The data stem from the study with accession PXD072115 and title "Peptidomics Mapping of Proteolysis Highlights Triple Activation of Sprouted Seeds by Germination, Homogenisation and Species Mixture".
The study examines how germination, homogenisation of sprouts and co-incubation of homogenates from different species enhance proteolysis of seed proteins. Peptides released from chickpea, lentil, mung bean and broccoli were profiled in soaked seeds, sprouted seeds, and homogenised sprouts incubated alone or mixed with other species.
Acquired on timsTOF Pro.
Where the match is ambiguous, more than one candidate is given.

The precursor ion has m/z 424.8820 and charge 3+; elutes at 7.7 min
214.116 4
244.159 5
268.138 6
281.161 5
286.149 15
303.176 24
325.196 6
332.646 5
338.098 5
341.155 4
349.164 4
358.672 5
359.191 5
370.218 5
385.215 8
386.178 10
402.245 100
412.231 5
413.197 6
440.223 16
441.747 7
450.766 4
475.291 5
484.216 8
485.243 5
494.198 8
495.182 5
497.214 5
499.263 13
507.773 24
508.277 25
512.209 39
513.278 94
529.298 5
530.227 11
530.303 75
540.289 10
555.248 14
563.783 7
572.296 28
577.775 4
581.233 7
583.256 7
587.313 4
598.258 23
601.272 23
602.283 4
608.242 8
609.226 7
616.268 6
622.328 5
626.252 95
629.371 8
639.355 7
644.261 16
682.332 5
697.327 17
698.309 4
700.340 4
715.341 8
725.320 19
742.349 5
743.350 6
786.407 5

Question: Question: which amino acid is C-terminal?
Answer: That is arginine (R).

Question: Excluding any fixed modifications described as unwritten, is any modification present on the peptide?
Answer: No, none.

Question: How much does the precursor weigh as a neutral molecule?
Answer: 1271.624 Da [(m/z − 1.00728) × 3].

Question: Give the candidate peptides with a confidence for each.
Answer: EEDRNVQVQR 99%

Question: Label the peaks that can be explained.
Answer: 214.116 = internal NV, 286.149 = y2-NH3, 303.176 = y2, 370.218 = internal RNV, 385.215 = y3-NH3, 386.178 = internal DRN, 402.245 = y3, 441.747 = y7-NH3^2, 485.243 = internal DRNV, 499.263 = y8-NH3^2, 507.773 = y8^2, 508.277 = y8^2 isotope, 512.209 = b4-H2O, 513.278 = y4-NH3, 530.303 = y4, 563.783 = y9-NH3^2, 572.296 = y9^2, 616.268 = a5, 626.252 = b5-H2O, 629.371 = y5, 644.261 = b5, 725.320 = b6-H2O

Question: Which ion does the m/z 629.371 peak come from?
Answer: m/z 629.371 is due to y5, that is, the last 5 residues (VQVQR), charge 1+.

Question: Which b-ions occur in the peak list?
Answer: b5.